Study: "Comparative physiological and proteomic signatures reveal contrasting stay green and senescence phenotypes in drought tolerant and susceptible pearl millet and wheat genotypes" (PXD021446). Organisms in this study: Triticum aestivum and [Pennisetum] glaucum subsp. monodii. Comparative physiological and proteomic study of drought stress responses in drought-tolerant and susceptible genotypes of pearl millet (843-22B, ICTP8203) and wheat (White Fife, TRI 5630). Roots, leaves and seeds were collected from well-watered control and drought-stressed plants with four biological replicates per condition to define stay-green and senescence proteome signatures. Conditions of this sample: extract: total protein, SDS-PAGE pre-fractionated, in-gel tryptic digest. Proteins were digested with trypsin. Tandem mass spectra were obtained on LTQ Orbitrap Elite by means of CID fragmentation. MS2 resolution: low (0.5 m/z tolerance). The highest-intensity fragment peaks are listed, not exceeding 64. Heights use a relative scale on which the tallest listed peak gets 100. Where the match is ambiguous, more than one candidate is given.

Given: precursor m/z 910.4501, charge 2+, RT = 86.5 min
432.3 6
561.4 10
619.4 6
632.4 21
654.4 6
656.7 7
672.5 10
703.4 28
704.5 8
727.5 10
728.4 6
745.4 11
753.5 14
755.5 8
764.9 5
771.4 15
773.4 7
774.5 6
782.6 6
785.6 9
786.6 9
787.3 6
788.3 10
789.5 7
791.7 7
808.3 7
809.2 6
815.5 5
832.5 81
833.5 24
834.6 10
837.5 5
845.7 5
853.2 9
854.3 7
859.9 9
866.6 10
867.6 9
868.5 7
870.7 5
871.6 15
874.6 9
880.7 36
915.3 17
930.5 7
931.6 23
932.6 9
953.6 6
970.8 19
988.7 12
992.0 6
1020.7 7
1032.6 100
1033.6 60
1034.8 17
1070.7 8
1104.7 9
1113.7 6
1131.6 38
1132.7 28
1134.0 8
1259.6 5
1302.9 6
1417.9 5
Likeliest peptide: DATDDK(+43.01)VTVEAAEATLK
Chance of being right: 90%
Calculated monoisotopic mass: 1818.8847 Da
Precursor error: +0.5 ppm
Explained intensity: 56%
Backbone bonds with an ion: 12 of 16
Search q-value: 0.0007
Marked peaks: 432.3 y4 | 561.4 y5 | 632.4 y6 | 703.4 y7 | 704.5 y7 iso1 | 771.4 b7-NH3 | 788.3 b7 | 815.5 y8-NH3 | 832.5 y8 | 833.5 y8 iso1 | 837.5 b16^2+ | 853.2 y16^2+ | 931.6 y9 | 932.6 y9 iso1 | 1032.6 y10 | 1033.6 y10 iso1 | 1113.7 y11-H2O | 1131.6 y11 | 1132.7 y11 iso1 | 1259.6 b12 | 1302.9 y12 | 1417.9 y13